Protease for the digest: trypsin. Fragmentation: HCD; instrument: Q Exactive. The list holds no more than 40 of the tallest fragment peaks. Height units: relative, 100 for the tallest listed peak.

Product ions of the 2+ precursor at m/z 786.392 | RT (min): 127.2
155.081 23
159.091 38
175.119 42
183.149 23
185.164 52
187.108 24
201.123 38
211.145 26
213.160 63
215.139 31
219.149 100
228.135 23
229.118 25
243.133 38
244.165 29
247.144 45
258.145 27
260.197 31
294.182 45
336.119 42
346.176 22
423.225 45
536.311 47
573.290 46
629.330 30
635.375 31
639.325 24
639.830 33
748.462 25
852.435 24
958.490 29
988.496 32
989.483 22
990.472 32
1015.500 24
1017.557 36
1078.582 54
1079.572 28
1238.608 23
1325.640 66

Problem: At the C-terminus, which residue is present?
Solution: Lysine, K.

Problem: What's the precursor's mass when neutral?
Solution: 1570.769 Da, found by subtracting 1.00728 from the m/z and multiplying the difference by 2.

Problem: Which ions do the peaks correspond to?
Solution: y2 294.182, y3 423.225, y4 536.311, y5 635.375, y6 748.462, y9 1078.582, y10 1238.608, y11 1325.640, b2 247.144, a2 219.149

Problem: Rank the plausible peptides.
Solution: VFSC[Carbamidomethyl]SNELVIEFK (prob. 99%)

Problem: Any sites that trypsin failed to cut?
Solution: Count: 0.

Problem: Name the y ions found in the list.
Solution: y2, y3, y4, y5, y6, y9, y10 and y11.